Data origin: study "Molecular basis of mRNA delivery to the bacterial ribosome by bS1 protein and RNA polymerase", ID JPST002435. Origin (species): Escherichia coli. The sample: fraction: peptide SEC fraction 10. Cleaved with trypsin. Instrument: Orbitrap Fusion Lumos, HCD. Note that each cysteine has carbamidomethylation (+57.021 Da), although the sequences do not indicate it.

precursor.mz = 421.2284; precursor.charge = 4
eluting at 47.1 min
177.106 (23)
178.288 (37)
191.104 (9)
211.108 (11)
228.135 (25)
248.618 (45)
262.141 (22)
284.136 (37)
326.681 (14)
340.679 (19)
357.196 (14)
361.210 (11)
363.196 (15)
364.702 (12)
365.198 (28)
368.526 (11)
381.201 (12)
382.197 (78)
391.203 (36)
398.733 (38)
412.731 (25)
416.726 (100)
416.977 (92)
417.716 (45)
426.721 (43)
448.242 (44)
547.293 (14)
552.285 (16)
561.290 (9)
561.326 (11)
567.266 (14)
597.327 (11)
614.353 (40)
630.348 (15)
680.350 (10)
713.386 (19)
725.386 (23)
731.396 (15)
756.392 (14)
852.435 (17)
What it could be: {"RSHDALTAVTS[Dehydrated]LSVDK": 0.80, "RSHDALTAVT[Dehydrated]SLSVDK": 0.10}
Too few site-determining ions to place the modification firmly.
From protein: Large ribosomal subunit protein bL32 (rpmF, P0A7N5)
Location: 17-32
Taxon: Escherichia coli
Precursor neutral mass: 1680.884 Da
Labelled peaks for the first candidate: b3(2+) at 191.10; b4(2+) at 248.62; y2 at 262.14; b5(2+) at 284.14; b6(2+) at 340.68; y7-18(2+) at 357.20; y3 at 361.21; b3 at 381.20; b7-18(2+) at 382.20; b7(2+) at 391.20; p-18(4+) at 416.73; p-17(4+) at 416.98; b8-18(2+) at 417.72; b8(2+) at 426.72; y4 at 448.24; b11-18(2+) at 552.29; b11(2+) at 561.29; y5 at 561.33; b5 at 567.27; y6 at 630.35; b6 at 680.35; y7-18 at 713.39; y7 at 731.40; b8 at 852.44